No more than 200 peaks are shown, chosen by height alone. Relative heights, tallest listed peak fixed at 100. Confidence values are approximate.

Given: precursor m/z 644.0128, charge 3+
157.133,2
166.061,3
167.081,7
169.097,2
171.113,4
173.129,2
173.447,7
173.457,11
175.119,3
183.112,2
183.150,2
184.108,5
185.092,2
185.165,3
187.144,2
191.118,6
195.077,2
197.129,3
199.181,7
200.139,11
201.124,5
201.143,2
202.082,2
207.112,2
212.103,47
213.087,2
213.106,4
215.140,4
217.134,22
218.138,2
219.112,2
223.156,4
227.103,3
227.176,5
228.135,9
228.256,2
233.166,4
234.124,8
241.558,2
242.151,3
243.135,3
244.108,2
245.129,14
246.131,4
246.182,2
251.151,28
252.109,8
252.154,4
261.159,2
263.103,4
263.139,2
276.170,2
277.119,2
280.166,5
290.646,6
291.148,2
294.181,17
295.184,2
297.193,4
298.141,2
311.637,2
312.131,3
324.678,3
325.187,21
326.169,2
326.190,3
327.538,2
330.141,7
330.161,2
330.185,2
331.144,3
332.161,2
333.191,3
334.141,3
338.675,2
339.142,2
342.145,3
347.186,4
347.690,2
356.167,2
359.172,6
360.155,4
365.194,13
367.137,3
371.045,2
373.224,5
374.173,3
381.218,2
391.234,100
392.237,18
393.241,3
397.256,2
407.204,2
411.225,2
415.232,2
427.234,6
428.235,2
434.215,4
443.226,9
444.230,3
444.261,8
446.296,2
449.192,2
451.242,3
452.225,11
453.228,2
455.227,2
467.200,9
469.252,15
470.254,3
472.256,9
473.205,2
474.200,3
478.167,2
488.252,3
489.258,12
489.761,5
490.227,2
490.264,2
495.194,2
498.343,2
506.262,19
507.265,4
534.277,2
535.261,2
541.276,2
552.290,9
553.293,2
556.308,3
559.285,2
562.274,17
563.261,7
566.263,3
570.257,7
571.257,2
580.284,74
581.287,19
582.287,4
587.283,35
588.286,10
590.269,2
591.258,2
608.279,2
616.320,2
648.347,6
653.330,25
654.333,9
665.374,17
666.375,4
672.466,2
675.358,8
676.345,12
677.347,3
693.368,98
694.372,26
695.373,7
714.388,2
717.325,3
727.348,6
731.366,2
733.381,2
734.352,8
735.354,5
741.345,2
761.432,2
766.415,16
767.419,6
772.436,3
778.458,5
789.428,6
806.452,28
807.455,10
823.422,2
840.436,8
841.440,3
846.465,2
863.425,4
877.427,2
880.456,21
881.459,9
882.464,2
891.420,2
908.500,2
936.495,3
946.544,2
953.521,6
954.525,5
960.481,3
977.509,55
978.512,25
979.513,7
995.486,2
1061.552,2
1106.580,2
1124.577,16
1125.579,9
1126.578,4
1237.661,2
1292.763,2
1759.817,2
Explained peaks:
| m/z | ion |
|---|---|
| 294.18 | y2 |
| 391.23 | y3 |
| 506.26 | y4 |
| 653.33 | y5 |
| 766.42 | y6 |
| 880.46 | y7 |
| 977.51 | y8 |
| 489.26 | y8^2 |
| 1124.58 | y9 |
| 1237.66 | y10 |
| 840.44 | y14^2 |
| 251.15 | b2 |
| 365.19 | b3 |
| 452.23 | b4 |
| 580.28 | b5 |
| 290.65 | b5^2 |
| 693.37 | b6 |
| 347.19 | b6^2 |
| 806.45 | b7 |
| 953.52 | b8 |
| 276.17 | y2-H2O |
| 373.22 | y3-H2O |
| 488.25 | y4-H2O |
| 863.43 | y7-NH3 |
| 960.48 | y8-NH3 |
| 434.22 | b4-H2O |
| 562.27 | b5-H2O |
| 563.26 | b5-NH3 |
| 675.36 | b6-H2O |
| 676.35 | b6-NH3 |
| 338.68 | b6-NH3^2 |
| 789.43 | b7-NH3 |
| 936.50 | b8-NH3 |
| 223.16 | a2 |
| 552.29 | a5 |
| 665.37 | a6 |
| 778.46 | a7 |
| 184.11 | internal-PN-CO |
| 185.09 | internal-DP-CO |
| 199.18 | internal-II-CO |
| 200.14 | internal-NI-CO |
| 202.08 | internal-NS |
| 212.10 | internal-PN |
| 213.09 | internal-DP |
| 217.13 | internal-FP-CO |
| 227.18 | internal-II |
| 228.14 | internal-NI |
| 233.17 | internal-IF-CO |
| 242.15 | internal-QI |
| 245.13 | internal-FP |
| 252.11 | internal-HN |
| 261.16 | internal-IF |
| 263.10 | internal-FD |
| 312.13 | internal-NSQ-H2O |
| 325.19 | internal-PNI |
| 330.14 | internal-NSQ |
| 339.14 | internal-HNS |
| 359.17 | internal-FPN |
| 360.16 | internal-FDP |
| 443.23 | internal-NSQI |
| 467.20 | internal-HNSQ |
| 472.26 | internal-IFPN |
| 490.23 | internal-NIFD |
| 587.28 | internal-PNIFD |
| 201.14 | internal-NI-CO M+1 |
| 213.11 | internal-PN M+1 |
| 218.14 | internal-FP-CO M+1 |
| 246.13 | internal-FP M+1 |
| 252.15 | b2 M+1 |
| 291.15 | b5^2 M+1 |
| 295.18 | y2 M+1 |
| 326.19 | internal-PNI M+1 |
| 331.14 | internal-NSQ M+1 |
| 347.69 | b6^2 M+1 |
| 392.24 | y3 M+1 |
| 393.24 | y3 M+2 |
| 444.23 | internal-NSQI M+1 |
| 453.23 | b4 M+1 |
| 489.76 | y8^2 M+1 |
| 490.26 | y8^2 M+2 |
| 507.27 | y4 M+1 |
| 553.29 | a5 M+1 |
| 581.29 | b5 M+1 |
| 582.29 | b5 M+2 |
| 588.29 | internal-PNIFD M+1 |
| 654.33 | y5 M+1 |
| 666.38 | a6 M+1 |
| 677.35 | b6-NH3 M+1 |
| 694.37 | b6 M+1 |
| 695.37 | b6 M+2 |
| 767.42 | y6 M+1 |
| 807.46 | b7 M+1 |
| 881.46 | y7 M+1 |
| 882.46 | y7 M+2 |
| 954.53 | b8 M+1 |
| 978.51 | y8 M+1 |
| 979.51 | y8 M+2 |
| 1125.58 | y9 M+1 |
| 1126.58 | y9 M+2 |
Best candidate: LHNSQIIFPNIFDPFK (almost certain, 99%)
Mods: none
Chemical formula: C93H136N22O23
Share of listed intensity explained: 79%
Bond coverage: 13 of 15
Protein match: Choline/ethanolamine kinase (HMPREF0397_0551, D5RBG6)
Residues: 355-370
Species: Fusobacterium nucleatum
Measured neutral mass: 1929.017 Da
Order not fixed by the main ion series: L1-H2, F15-K16

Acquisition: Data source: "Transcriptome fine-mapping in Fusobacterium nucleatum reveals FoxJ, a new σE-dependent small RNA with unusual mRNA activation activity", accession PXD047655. Organism of origin: Fusobacterium nucleatum subsp. nucleatum ATCC 23726. Experimental condition: strain: ATCC 23726; material: cells; genome: NZ_CP028109.1. The peptides result from digestion with trypsin. How were the spectra acquired? On Orbitrap Fusion, using HCD.